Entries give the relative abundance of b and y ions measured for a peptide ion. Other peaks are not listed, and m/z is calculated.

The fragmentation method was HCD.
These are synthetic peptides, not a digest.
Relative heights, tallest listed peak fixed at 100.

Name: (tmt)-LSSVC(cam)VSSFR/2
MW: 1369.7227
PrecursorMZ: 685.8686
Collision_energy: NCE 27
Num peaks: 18
175.119 100 y1
322.187 9 y2
343.254 86 b1
409.219 6 y3
430.286 22 b2
496.251 6 y4
517.318 10 b3
595.320 6 y5
616.387 21 b4
755.350 10 y6
776.417 17 b5
854.419 6 y7
875.486 17 b6
941.451 11 y8
962.518 11 b7
1028.483 41 y9
1049.550 11 b8
1196.618 8 b9

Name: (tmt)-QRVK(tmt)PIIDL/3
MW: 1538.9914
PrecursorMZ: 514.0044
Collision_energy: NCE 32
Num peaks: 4
247.129 1 y2
485.832 1 b4++
514.330 100 b2
590.900 1 b6++

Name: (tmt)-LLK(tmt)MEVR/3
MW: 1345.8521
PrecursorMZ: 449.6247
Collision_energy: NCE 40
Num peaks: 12
175.119 94 y1
274.187 100 y2
343.254 34 b1
403.230 4 y3
407.302 60 b3++
446.268 4 y5++
456.338 20 b2
472.822 28 b4++
502.810 14 y6++
534.270 9 y4
537.343 45 b5++
1004.612 3 y6

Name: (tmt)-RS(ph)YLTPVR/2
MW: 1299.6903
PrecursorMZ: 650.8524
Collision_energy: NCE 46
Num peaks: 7
175.119 100 y1
274.187 3 y2
371.240 19 y3
386.271 19 b1
472.288 6 y4
585.372 4 y5
748.435 9 y6